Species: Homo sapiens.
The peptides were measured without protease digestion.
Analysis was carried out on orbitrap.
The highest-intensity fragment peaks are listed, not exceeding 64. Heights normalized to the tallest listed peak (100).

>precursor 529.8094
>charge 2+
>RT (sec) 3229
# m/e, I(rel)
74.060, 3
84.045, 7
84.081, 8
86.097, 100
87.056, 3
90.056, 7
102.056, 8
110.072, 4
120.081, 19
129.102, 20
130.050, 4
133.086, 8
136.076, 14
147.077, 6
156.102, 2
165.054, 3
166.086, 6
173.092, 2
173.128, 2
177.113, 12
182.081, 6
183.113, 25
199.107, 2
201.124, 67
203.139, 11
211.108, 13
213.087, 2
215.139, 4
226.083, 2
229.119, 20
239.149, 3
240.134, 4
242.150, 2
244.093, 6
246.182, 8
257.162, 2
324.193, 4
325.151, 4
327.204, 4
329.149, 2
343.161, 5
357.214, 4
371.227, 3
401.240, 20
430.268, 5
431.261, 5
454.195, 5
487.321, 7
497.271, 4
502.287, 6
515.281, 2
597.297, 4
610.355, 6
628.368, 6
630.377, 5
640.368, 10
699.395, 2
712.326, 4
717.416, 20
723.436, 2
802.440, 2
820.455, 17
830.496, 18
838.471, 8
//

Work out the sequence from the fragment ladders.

The 2+ precursor ion, m/z 529.8094, has neutral mass 1057.604 Da.

y series, read from the C-terminus, starting from water plus a proton (19.018):
y1 90.056: +71.038 = A
y2 203.139: +113.083 = L/I
y4 401.240: +198.101 = a mass that would fit P + T
y5 502.287: +101.047 = T
y6 630.377: +128.090 = K
y7 717.416: +87.039 = S
y8 830.496: +113.080 = L/I
Beyond the last y ion, up to the whole peptide (MH+): 228.12 = a mass that would fit D + L/I, or E + V

Together the steps give [228.12 Da]LSKT[198.101 Da]LA, with each open stretch written as its mass. Read L as L or I.

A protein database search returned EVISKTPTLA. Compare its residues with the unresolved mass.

- EV: calculated 228.111, observed 228.12
- PT: calculated 198.100, observed 198.101
The whole peptide comes to 1057.602 Da, against 1057.604 measured.

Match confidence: near certain, 99%
Matched peaks:
| m/z | ion |
|---|---|
| 86.097 | imm(L/I) |
| 201.124 | a2 |
| 229.119 | b2 |
| 401.240 | y4 |
| 717.416 | y7 |
| 830.496 | y8 |
| 211.108 | b2-H2O |
| 203.139 | y2 |
| 640.368 | b6-H2O |
| 838.471 | b8-H2O |
| 102.056 | a1 |
| 84.081 | imm(K-NH3) |
| 84.045 | imm(E-H2O) |
| 90.056 | y1 |
| 502.287 | y5 |
| 630.377 | y6 |
| 430.268 | int. ISKT |
| 215.139 | int. TL |
| 324.193 | b3-H2O |
| 327.204 | int. KTP |
| 74.060 | imm(T) |
| 699.395 | y7-H2O |
| 199.107 | int. TP |